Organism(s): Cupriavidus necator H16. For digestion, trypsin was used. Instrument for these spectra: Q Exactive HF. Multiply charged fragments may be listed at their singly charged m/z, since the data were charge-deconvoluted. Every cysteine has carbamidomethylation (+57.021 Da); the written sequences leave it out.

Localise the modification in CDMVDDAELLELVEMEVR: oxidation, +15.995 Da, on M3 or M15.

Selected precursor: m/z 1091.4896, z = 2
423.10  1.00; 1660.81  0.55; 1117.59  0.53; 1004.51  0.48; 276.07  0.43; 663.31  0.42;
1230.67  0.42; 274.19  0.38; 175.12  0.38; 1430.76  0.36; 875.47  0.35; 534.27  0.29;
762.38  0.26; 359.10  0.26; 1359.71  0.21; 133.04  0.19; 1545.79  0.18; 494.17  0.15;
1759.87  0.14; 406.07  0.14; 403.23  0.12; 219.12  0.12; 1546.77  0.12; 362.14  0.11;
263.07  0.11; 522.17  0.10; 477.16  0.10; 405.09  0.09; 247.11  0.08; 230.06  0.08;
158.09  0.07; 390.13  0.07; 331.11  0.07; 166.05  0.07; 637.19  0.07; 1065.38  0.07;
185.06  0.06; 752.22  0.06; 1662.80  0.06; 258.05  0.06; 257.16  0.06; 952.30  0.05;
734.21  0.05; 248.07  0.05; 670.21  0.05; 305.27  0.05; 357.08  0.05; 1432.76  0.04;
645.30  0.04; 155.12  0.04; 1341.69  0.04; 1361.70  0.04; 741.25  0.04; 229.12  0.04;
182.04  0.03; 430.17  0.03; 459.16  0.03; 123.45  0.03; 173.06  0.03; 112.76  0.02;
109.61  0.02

Evidence: b3 at 423.10, y9 at 1117.59 and y14 at 1660.81. Fits M3. Does not fit M15. Modification site M3, peptide CDM(ox)VDDAELLELVEMEVR.

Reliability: very strong, 99%
Marked peaks: 175.12 (y1), 274.19 (y2), 403.23 (y3), 534.27 (y4), 663.31 (y5), 762.38 (y6), 875.47 (y7), 1004.51 (y8), 1117.59 (y9), 1230.67 (y10), 1359.71 (y11), 1430.76 (y12), 1545.79 (y13), 1660.81 (y14), 1759.87 (y15), 276.07 (b2), 423.10 (b3), 522.17 (b4), 637.19 (b5), 752.22 (b6), 952.30 (b8), 1065.38 (b9), 158.09 (y1-NH3), 257.16 (y2-NH3), 645.30 (y5-H2O), 258.05 (b2-H2O), 359.10 (b3-CH4SO), 405.09 (b3-H2O), 734.21 (b6-H2O), 133.04 (a1), 248.07 (a2), 494.17 (a4), 219.12 (internal-M(ox)V-CO), 229.12 (internal-VE), 247.11 (internal-M(ox)V), 263.07 (internal-DM(ox)), 362.14 (internal-DM(ox)V), 390.13 (internal-EME)